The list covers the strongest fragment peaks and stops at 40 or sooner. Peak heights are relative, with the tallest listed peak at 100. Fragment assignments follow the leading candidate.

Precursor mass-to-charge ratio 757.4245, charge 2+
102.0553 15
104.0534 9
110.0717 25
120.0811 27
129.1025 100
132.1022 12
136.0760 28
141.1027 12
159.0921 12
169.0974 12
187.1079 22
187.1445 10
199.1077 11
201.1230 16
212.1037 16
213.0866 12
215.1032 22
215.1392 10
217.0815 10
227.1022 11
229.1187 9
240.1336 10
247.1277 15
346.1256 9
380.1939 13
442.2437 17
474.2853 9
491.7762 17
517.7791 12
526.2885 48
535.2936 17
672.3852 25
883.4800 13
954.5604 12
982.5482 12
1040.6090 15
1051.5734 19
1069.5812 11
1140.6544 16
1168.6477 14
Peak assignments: 120.0811 (imm F), 132.1022 (y_1), 229.1187 (y_2-H2O), 247.1277 (y_2), 442.2437 (b_8 2+), 474.2853 (b_4), 491.7762 (b_9 2+), 526.2885 (b_10-H2O 2+), 535.2936 (b_10 2+), 672.3852 (b_6), 883.4800 (b_8), 954.5604 (a_9), 982.5482 (b_9), 1051.5734 (b_10-H2O), 1069.5812 (b_10), 1140.6544 (a_11), 1168.6477 (b_11)
Likeliest peptide: AFRVPTPNVSVVDL [high, 99%]
PTMs: none
Theoretical neutral mass: 1512.8300 Da
Mass error: +2.9 ppm
Intensity explained: 42%
Bonds covered: 8 of 13
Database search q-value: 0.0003
Observed mass: 1512.834 Da
Residues whose order the peaks leave open: A1-V4, P5-T6, P7-N8

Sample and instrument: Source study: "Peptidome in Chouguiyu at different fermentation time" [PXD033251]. Species sampled: Siniperca chuatsi. Sample details: material: fermented fish (Chouguiyu); treatment: spontaneous fermentation; time: 8 days fermentation; extract: peptide extract (0.01 M HCl, ethanol deproteinised). Prep note: protease digestion skipped. Fragmentation was carried out by HCD, with Q Exactive HF as the instrument.